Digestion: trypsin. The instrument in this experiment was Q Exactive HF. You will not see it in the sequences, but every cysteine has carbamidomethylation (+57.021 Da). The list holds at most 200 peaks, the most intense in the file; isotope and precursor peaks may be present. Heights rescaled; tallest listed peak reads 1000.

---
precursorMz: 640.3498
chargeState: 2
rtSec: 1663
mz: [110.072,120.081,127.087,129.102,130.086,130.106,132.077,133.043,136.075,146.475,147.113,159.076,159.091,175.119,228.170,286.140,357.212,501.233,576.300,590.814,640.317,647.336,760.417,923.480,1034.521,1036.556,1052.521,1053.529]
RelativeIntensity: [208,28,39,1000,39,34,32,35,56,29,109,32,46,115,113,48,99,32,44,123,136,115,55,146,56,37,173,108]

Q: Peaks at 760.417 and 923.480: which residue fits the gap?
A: That is a gap of 163.063, so it matches tyrosine (Y) (residue mass 163.063).

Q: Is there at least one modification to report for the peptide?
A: No, none.

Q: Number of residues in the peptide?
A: Residues: 11.

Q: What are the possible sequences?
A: VKEYLATDNVK
Probability correct: 99%
Lower-ranked matches: -

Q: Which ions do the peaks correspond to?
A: 147.113 -> y1; 576.300 -> y5; 647.336 -> y6; 760.417 -> y7; 923.480 -> y8; 1052.521 -> y9; 590.814 -> y10^2; 228.170 -> b2; 357.212 -> b3; 1034.521 -> b9; 129.102 -> y1-H2O; 130.086 -> y1-NH3; 136.075 -> Y immonium; 130.106 -> y1-H2O+i; 1053.529 -> y9+i

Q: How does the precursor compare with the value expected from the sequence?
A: The calculated m/z comes out at 640.3483, for an error of +2.4 ppm.

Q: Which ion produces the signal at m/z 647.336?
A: The annotation at m/z 647.336 is y6, which stands for the last 6 residues (ATDNVK), charge 1+.

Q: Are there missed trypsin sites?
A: 1, namely after K2.

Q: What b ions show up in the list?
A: b2, b3 and b9.